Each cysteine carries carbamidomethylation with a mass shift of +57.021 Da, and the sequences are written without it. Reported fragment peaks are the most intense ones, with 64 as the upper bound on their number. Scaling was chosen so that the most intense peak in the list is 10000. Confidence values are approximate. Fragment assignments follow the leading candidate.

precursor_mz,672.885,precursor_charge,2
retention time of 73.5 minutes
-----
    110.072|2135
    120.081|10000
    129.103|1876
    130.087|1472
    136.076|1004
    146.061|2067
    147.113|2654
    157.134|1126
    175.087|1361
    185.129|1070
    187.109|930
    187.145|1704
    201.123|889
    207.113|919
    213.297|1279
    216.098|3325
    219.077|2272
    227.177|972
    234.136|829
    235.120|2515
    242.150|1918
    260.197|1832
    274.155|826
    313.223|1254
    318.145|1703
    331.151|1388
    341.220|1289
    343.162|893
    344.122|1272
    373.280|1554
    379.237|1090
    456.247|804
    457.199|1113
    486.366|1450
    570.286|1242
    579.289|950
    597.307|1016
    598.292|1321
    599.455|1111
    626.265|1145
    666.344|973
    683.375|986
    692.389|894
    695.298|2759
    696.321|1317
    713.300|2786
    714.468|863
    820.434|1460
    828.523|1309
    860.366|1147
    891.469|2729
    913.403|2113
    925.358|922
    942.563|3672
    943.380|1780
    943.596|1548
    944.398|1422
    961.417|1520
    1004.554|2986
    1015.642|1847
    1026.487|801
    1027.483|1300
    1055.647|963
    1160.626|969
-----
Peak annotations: y4 579.289; y6 +QL 820.434; y7 +A 891.469; y8 +L 1004.554; b2 +AL 185.129; b3 +G 242.150; b4 +V 341.220; a2 157.134; a4 313.223
Suggested sequence: ALGVLAQLVW[Dioxidation]SR 35% or another sequence or form 65%
Observed mass: 1343.755 Da

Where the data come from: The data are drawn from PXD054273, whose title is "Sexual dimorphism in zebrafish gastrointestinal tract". The biological material was derived from Danio rerio. Recorded for this sample: material: gastrointestinal tract. Proteins were digested with trypsin. Instrument and fragmentation method: Q Exactive HF, HCD.